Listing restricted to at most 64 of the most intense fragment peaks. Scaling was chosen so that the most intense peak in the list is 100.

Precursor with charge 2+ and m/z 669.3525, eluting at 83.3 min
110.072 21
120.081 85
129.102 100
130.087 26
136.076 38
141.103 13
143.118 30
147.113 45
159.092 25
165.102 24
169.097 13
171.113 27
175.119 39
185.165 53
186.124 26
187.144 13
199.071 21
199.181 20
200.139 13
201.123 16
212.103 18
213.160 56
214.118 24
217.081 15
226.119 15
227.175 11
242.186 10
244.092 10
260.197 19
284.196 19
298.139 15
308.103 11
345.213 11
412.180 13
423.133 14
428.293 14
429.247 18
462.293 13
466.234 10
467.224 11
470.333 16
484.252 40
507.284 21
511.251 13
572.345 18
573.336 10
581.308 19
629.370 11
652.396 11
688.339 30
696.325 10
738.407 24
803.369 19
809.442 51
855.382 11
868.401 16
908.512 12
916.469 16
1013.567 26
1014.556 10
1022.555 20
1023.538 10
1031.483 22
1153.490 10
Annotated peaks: 120.081 [Imm-F], 129.102 [y1-H2O], 130.087 [y1-NH3], 147.113 [y1], 199.071 [b2-H2O], 217.081 [b2], 242.186 [y2-H2O], 260.197 [y2], 298.139 [b3-H2O], 412.180 [b4-H2O], 462.293 [y4], 511.251 [b5-H2O], 738.407 [y6], 809.442 [y7], 908.512 [y8], 1022.555 [y9]
Match: ESVNVAFETTLK
Reliability: 0.99
Not ruled out: n/a
Mods: none
Molecular formula: C59H96N14O21
Calculated mass: 1336.6874 Da
Matched intensity: 34%
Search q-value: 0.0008
Source protein: Probable enoyl-CoA hydratase, mitochondrial (GEV33_011823, A0A8J6HAW5)
Position in protein: 566-577
Residues whose order the peaks leave open: E1-S2, F7-E8
Probably mixed in: FC[Carbamidomethyl]DLDGFPPDR, charge 2, m/z 669.79; its peaks: 175.119 [y1], 423.133 [b3], 484.252 [y4], 688.339 [y6], 803.369 [y7], 1031.483 [y9]

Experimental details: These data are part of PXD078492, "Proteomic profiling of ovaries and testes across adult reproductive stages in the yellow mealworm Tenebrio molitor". The specimen is from Tenebrio molitor. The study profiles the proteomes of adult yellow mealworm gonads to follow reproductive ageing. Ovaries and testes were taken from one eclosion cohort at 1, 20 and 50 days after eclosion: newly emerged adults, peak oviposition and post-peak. The sample: material: ovary; time: 1 days post-eclosion. Peptides were generated by digestion with trypsin. The spectra come from Q Exactive HF, and fragmentation was by HCD.